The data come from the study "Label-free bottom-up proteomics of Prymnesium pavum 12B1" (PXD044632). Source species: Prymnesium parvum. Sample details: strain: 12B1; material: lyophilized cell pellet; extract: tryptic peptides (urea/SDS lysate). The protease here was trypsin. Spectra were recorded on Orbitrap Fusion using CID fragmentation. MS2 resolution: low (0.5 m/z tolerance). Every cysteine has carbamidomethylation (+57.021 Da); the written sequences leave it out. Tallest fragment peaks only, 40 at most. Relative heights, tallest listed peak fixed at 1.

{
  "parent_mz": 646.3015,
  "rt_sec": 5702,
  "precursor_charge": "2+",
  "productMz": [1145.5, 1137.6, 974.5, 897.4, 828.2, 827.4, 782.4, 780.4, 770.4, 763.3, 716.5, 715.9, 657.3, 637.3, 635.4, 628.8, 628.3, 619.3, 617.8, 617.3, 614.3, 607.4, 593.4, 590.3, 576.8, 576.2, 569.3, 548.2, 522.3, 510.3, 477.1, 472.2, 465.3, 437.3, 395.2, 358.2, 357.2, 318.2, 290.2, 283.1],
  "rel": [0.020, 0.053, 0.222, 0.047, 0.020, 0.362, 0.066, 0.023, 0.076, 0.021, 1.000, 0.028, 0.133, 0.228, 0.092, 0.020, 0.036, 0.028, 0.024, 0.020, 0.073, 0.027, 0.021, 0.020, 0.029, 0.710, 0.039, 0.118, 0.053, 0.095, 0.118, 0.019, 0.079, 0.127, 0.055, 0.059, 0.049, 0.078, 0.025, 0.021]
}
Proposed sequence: GPYFGLFDTM[+15.9949]K, probability 0.99
PTMs: oxidation on M10; Precursor mass error: -5.4 ppm; Share of listed intensity explained: 44%; Bonds covered: 9 of 10; Stretches of unproven order: T9-M10
Labelled peaks:
290.2 a3
318.2 b3
395.2 y3
437.3 a4
465.3 b4
510.3 y4
522.3 b5
569.3 y9++
607.4 a6
617.3 b6-H2O
617.8 y10++
635.4 b6
637.3 prec-H2O++
657.3 y5
770.4 y6
782.4 b7
827.4 y7
897.4 b8
974.5 y8
1137.6 y9
1145.5 b10